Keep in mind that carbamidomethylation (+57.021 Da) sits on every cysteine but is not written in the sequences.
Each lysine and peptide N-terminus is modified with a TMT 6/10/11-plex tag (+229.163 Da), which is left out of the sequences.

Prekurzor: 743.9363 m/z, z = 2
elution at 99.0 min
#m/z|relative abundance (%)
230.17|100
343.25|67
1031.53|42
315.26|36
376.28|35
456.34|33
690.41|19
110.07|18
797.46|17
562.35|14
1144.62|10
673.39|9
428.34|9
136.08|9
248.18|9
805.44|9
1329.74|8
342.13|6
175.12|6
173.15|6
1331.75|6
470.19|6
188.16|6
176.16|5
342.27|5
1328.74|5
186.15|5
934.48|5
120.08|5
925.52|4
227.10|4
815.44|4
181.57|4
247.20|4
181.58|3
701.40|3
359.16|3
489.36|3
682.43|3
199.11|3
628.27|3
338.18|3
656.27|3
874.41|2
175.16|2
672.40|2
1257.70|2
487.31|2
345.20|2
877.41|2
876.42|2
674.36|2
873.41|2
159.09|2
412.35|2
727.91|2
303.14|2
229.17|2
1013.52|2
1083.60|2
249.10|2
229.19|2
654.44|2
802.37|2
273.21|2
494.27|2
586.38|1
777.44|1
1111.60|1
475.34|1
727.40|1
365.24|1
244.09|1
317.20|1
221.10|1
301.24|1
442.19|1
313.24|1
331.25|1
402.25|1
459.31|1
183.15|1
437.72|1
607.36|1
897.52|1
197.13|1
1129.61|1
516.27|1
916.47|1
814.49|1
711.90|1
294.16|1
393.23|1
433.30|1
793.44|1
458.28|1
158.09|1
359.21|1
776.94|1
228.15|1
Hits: {"LLPEDQWK": "99%"}
PTMs: only the fixed ones
Theoretical neutral mass: 1485.8597 Da
Cleavages seen: 7 of 7
Source protein: DIS3-like exonuclease 2 (Dis3l2, Q8CI75)
Protein positions: 115-122
Organism: Mus musculus
Order not shown by the fragments: none
Peak labels: 159.09: imm. W, 199.11: int(PE-CO), 227.10: int(PE), 230.17: cleaved tag, 244.09: int(DQ), 315.26: a1, 342.13: int(PED), 343.25: b1, 376.28: y1, 428.34: a2, 456.34: b2, 470.19: int(PEDQ), 516.27: y6++, 562.35: y2, 654.44: a4, 656.27: int(PEDQW), 672.40: y3-H2O, 673.39: y3-NH3, 682.43: b4, 690.41: y3, 797.46: b5, 805.44: y4, 897.52: a6, 916.47: y5-H2O, 925.52: b6, 934.48: y5, 1013.52: y6-H2O, 1031.53: y6, 1083.60: a7, 1111.60: b7, 1144.62: y7

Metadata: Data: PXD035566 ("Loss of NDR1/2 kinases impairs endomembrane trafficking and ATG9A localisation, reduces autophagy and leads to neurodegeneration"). Sample species: Mus musculus. The study asks how loss of the kinases NDR1 and NDR2 in neurons affects brain proteostasis, endocytosis and autophagy. Hippocampi from five neuron-specific Ndr1/2 double knockout mice and five control littermates at postnatal day 20 were TMT 10-plex labelled and analysed for total proteome and phosphoproteome. Only two runs are deposited: one high-pH fraction of the total proteome acquired with two fragmentation methods. Sample conditions: strain: C57BL/6J background; material: hippocampus; time: postnatal day 20; extract: total proteome (phospho-enrichment flow-through), high-pH reversed-phase fraction; tmt mix: 5 control and 5 Ndr1/2 double knockout hippocampi; fraction: high-pH fraction 4. Protease used: trypsin. Instrument: Orbitrap Eclipse; fragmentation: HCD.